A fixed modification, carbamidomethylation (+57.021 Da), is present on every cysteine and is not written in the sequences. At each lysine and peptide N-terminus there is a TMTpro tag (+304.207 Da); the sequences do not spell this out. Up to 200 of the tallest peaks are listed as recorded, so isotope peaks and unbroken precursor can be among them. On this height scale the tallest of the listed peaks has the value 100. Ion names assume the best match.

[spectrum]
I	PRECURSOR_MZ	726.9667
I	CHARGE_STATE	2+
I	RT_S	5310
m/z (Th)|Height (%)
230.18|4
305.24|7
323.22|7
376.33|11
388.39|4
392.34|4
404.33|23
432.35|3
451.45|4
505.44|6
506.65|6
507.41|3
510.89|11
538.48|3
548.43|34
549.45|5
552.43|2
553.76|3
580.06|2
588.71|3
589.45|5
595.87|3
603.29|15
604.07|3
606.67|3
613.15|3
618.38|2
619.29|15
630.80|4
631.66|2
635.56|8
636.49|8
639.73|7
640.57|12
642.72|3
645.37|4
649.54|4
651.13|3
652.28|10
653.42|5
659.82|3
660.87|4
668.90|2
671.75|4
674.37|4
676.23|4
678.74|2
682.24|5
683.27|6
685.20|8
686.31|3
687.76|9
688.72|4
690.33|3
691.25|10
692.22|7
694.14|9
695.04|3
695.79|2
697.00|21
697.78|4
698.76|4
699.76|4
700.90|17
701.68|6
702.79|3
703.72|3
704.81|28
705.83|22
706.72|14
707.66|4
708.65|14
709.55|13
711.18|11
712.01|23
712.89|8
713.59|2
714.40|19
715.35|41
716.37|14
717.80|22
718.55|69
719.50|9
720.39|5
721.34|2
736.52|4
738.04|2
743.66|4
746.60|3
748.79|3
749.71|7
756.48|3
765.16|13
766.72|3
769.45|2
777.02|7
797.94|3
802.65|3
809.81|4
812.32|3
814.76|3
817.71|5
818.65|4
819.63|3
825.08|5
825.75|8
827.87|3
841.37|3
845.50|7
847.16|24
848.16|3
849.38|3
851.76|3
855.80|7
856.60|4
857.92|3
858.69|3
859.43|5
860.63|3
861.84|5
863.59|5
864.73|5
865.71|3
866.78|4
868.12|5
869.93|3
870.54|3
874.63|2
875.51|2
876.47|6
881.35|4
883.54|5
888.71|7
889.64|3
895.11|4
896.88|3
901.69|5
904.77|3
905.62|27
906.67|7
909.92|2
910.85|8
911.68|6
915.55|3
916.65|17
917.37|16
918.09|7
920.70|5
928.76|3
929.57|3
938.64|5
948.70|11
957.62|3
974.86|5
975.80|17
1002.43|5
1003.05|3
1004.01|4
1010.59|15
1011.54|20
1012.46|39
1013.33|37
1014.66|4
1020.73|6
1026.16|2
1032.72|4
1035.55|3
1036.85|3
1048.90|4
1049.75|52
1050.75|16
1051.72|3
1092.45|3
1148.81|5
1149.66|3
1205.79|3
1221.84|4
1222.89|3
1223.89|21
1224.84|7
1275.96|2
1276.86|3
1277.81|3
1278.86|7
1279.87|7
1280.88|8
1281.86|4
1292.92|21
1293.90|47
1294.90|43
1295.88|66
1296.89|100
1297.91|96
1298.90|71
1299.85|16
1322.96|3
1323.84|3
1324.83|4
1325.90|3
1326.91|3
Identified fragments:
376.33: a1
404.33: b1
451.45: y1
505.44: b2
548.43: y2
549.45: y2 13C
618.38: b3-H2O
636.49: b3
817.71: y4
905.62: b5
906.67: b5 13C
948.70: y5
1049.75: y6
1050.75: y6 13C
Leading candidate: VTMLRPK, 95%
Modified residues: only the fixed ones; Calculated mass: 1451.9143 Da; Precursor error: +3.1 ppm; Explained intensity: 11%; Backbone bonds with an ion: 5 of 6; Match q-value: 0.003; Source protein: Double-strand break repair protein MRE11 (MRE11, P49959); Residues the ladder does not order: L4-R5

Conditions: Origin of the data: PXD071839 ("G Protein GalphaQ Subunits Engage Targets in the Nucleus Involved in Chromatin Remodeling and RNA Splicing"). The origin of the sample is Homo sapiens. Protease: trypsin. Tandem mass spectra were obtained on Orbitrap Fusion by means of CID fragmentation. MS2 resolution: low (0.5 m/z tolerance).